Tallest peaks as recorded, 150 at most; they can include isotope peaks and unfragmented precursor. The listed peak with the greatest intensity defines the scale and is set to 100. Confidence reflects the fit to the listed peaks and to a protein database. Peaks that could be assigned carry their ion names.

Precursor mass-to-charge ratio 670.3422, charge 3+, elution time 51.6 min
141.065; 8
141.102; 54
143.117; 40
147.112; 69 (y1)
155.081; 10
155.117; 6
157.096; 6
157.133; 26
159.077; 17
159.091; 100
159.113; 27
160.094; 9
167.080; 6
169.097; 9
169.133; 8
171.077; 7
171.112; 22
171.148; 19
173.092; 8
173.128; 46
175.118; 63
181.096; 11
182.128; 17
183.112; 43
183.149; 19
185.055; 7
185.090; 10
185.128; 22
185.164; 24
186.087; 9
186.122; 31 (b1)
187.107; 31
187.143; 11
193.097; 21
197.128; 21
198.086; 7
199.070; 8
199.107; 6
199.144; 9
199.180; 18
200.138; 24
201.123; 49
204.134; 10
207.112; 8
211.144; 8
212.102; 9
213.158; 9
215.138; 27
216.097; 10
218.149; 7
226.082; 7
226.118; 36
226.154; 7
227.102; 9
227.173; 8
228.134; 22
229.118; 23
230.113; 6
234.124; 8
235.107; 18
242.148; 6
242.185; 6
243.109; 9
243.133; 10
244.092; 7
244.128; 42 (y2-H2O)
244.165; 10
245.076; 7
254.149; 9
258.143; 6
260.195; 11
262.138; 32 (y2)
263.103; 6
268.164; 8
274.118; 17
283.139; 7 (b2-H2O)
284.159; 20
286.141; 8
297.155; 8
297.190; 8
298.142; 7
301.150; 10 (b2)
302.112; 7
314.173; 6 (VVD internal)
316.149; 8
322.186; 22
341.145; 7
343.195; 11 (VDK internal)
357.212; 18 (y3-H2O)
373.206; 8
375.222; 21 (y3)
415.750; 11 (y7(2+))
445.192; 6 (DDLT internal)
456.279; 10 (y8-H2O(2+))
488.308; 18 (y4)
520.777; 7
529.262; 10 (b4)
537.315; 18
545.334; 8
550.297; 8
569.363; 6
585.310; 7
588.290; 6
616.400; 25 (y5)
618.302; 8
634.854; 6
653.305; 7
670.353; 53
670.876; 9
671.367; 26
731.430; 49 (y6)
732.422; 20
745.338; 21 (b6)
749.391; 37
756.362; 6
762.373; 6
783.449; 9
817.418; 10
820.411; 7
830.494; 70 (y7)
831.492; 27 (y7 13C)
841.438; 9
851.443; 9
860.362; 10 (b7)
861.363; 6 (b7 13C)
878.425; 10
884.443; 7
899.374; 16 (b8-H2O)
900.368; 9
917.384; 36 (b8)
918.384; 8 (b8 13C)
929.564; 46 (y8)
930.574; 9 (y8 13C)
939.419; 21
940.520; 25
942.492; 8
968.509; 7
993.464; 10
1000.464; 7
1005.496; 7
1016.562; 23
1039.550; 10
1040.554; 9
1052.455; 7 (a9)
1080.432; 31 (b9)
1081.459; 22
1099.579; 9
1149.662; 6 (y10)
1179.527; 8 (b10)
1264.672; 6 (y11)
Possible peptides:
- [Carbamidomethyl]-KDDLTDDGYVVDKILDK | uncertain, 50%
- K[Carbamidomethyl]DDLTDDGYVVDKILDK | outside chance, 35%
The fragments leave the site open.
Organism: Phaeodactylum tricornutum

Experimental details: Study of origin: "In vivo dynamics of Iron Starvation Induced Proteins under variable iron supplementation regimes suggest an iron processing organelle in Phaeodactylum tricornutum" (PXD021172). Source organism: Phaeodactylum tricornutum. Sample conditions: material: cells. The enzyme used for digestion was trypsin. Acquired on Q Exactive Plus.